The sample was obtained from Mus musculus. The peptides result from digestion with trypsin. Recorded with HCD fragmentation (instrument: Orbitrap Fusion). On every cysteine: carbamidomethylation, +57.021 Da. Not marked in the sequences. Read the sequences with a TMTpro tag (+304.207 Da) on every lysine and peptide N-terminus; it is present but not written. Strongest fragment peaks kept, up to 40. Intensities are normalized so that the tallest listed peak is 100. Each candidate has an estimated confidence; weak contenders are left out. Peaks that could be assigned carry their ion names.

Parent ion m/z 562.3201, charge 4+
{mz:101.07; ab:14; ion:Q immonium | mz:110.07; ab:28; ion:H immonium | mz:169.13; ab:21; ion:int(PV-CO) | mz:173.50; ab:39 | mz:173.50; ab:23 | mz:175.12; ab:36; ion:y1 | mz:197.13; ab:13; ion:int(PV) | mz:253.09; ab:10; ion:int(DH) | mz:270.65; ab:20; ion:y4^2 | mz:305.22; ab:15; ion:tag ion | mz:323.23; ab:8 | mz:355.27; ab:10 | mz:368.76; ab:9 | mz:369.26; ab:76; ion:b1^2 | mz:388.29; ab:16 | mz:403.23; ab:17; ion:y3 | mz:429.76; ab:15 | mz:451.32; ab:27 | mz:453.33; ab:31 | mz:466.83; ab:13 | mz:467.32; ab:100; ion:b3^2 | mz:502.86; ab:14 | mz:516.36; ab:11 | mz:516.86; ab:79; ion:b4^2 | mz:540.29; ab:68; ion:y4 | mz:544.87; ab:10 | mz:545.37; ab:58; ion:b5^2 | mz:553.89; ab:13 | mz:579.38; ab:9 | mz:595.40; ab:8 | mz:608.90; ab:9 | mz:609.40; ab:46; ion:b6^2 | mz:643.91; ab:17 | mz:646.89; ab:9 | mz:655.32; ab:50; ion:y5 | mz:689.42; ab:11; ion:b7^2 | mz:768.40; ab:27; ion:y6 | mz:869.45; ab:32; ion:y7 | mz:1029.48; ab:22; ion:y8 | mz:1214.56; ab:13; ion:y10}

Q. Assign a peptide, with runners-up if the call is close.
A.
* KPVVGQCTIDHLDR, high, 99%

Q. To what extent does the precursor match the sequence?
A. Compared with the calculated m/z (562.3197), the error amounts to +0.7 ppm.